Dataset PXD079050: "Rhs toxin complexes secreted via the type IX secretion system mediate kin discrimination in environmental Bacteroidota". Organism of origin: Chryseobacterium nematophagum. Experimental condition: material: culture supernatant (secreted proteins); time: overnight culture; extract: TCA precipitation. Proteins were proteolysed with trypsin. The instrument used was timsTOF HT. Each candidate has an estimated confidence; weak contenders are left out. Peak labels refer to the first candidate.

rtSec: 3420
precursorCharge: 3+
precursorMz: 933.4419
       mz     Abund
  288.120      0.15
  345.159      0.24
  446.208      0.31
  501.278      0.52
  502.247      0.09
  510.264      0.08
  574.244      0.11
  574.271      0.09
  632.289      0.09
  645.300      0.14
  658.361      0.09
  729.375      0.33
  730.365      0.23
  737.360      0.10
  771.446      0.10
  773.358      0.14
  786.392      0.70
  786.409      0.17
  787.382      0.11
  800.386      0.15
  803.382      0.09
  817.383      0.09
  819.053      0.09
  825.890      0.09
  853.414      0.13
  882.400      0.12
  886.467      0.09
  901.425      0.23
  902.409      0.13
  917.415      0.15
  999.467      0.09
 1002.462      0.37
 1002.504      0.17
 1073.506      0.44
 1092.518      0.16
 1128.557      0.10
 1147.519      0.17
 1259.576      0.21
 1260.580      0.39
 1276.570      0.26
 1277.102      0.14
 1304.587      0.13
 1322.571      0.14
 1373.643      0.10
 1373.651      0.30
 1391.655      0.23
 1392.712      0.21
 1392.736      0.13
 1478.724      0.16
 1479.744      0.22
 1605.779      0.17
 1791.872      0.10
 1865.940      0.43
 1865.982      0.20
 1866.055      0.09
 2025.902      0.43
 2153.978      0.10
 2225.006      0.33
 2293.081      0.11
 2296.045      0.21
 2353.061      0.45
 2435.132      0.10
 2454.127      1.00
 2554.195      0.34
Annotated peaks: no ion series assigned
ID: unknown